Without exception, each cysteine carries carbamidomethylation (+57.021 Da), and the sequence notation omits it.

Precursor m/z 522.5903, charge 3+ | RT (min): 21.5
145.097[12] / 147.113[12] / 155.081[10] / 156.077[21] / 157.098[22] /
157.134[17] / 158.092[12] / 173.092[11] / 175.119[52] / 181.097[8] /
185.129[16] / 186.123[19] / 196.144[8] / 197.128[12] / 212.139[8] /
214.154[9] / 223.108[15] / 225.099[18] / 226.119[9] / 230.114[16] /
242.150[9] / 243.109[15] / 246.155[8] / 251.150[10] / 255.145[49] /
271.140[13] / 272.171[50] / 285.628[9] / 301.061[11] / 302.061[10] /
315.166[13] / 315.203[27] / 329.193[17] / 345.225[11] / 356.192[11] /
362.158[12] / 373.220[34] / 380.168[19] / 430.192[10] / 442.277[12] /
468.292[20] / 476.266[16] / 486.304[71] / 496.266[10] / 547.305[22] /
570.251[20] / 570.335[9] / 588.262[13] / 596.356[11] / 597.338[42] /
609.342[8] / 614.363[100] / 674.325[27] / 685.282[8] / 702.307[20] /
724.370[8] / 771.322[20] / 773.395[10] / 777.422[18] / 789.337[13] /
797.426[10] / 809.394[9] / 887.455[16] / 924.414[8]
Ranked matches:
- KADDGTNSYQLTPR: confident
Chemical formula: C65H104N20O25 | Theoretical neutral mass: 1564.7481 Da | Precursor mass error: +0.6 ppm | Share of listed intensity explained: 53% | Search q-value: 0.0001 | From protein: N(6)-hydroxylysine O-acetyltransferase (MMYC01_202533, A0A175W7R5) | Location: 36-49 | Organism: Madurella mycetomatis | Precursor neutral mass: 1564.749 Da | Order not shown by the fragments: K1-D3, G5-T6
Explained peaks: 158.092 (y1-NH3), 175.119 (y1), 214.154 (internal QL-CO), 242.150 (internal QL), 255.145 (y2-NH3), 272.171 (y2), 285.628 (b6-H2O^2+), 315.166 (b3), 356.192 (y3-NH3), 373.220 (y3), 430.192 (b4), 468.292 (y4-H2O), 486.304 (y4), 570.251 (b6-H2O), 588.262 (b6), 596.356 (y5-H2O), 597.338 (y5-NH3), 614.363 (y5), 685.282 (b7-NH3), 702.307 (b7), 771.322 (b8-H2O), 777.422 (y6), 789.337 (b8)

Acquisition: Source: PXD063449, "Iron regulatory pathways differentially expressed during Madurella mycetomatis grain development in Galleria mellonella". Organism(s): Madurella mycetomatis. Conditions of this sample: strain: MM55; material: mycelia; treatment: iron limitation; time: 7 days; medium: iron-deplete yeast nitrogen base with glucose and glutamine, pH 6.5; extract: SDS lysate, FASP tryptic digest. Digestion of the proteins employed trypsin. For these measurements the instrument was Q Exactive and fragmentation was done by HCD.